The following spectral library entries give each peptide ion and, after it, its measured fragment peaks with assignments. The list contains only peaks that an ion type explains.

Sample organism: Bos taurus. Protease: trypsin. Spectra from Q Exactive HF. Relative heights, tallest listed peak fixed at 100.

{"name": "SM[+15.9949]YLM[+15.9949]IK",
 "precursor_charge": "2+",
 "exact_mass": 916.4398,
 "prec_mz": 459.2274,
 "mz": [84.08,86.10,129.10,130.09,136.08,147.11,171.08,235.07,260.20,343.23,407.23,424.19,427.23,456.32,520.32,619.38,683.38],
 "I": [14,100,23,16,13,33,62,53,14,11,24,24,43,12,21,54,62],
 "label": ["imm K-NH3","imm L/I","y1-H2O","y1-NH3","imm Y","y1","b2-CH4SO","b2","y2","y3-CH4SO","y3","internal-M[+15.9949]YL","precursor-CH4SO++","y4-CH4SO","y4","y5-CH4SO","y5"]}
Match confidence: 0.99

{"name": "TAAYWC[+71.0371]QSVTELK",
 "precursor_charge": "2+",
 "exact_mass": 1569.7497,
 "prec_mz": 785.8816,
 "mz": [129.10,130.09,136.08,145.10,147.11,159.09,173.09,244.13,260.20,322.15,350.15,379.20,407.19,490.29,582.79,593.27,676.39,804.44,978.49,1164.57,1327.64],
 "I": [15,12,51,42,24,43,100,95,19,17,12,14,14,35,12,13,31,25,92,47,19],
 "label": ["y1-H2O","y1-NH3","imm Y","a2","y1","imm W","b2","b3","y2","internal-YW-CO","internal-YW","a4","b4","y4","y9++","b5","y6","y7","y8","y9","y10"]}
Match confidence: 0.99

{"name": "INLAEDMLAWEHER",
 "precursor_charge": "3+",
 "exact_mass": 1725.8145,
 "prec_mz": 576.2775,
 "mz": [157.13,159.09,175.12,185.13,200.14,201.09,211.11,228.13,245.08,299.17,316.11,341.22,441.22,536.25,570.26,693.81,756.34,827.38,940.46,1071.50,1186.52],
 "I": [15,14,26,11,31,17,17,100,14,10,18,11,20,12,34,23,68,80,33,15,10],
 "label": ["internal-LA-CO","imm W","y1","internal-LA","a2","internal-AE","b2-NH3","b2","internal-ED","internal-NLA","internal-AED","b3","y3","y8++","y4","y11++","y5","y6","y7","y8","y9"]}
Match confidence: 0.99